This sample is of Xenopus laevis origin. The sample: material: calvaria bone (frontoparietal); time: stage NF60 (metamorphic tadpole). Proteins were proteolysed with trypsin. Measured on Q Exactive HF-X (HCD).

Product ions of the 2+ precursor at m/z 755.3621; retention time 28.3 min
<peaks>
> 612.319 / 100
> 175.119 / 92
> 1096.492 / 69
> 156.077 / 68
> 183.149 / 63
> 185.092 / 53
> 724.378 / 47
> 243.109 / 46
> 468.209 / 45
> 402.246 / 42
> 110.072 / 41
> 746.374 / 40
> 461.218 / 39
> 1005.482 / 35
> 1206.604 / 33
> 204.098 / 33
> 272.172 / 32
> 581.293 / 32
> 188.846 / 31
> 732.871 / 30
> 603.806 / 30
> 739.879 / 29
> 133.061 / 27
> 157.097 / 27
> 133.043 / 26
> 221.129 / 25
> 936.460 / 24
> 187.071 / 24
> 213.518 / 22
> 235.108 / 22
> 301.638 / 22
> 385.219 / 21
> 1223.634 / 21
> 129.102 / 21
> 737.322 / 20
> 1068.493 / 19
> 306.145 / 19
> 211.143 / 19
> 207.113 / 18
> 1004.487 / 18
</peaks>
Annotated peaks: imm. H at 110.072; imm. C(cam) at 133.043; y1 at 133.061; y2-NH3 at 187.071; y2 at 204.098; b6 at 724.378; b8 at 936.460; a9 at 1068.493; b9 at 1096.492
Proposed sequence: VILHTC(cam)PDC(cam)PIAN
Reliability: 90%
Chemical formula: C64H104N18O20S2 | Matched intensity: 22% | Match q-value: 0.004 | Measured neutral mass: 1508.710 Da | Order not fixed by the main ion series: V1-C6, P7-D8, P10-I11